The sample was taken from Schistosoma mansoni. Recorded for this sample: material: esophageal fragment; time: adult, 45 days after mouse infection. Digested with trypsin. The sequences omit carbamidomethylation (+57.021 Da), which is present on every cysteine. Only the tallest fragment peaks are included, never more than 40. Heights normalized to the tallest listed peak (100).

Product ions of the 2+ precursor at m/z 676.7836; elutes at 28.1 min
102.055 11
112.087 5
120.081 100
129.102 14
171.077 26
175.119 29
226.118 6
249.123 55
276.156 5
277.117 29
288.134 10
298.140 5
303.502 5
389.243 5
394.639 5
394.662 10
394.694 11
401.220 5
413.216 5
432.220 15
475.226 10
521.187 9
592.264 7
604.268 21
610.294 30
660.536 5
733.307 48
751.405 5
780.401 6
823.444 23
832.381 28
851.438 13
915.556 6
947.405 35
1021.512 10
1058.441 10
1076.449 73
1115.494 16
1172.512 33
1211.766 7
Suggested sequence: FEEDVEENGER
Probability: 99%
Formula: C55H81N15O25; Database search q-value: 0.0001; Measured neutral mass: 1351.553 Da
Identified fragments:
imm F: 120.081
y9: 1076.449
a2: 249.123
y6: 733.307
y8: 947.405
y1: 175.119
b2: 277.117
y7: 832.381
y5: 604.268
imm E: 102.055
y9-H2O: 1058.441
y4: 475.226
b4: 521.187
imm R-NH3: 112.087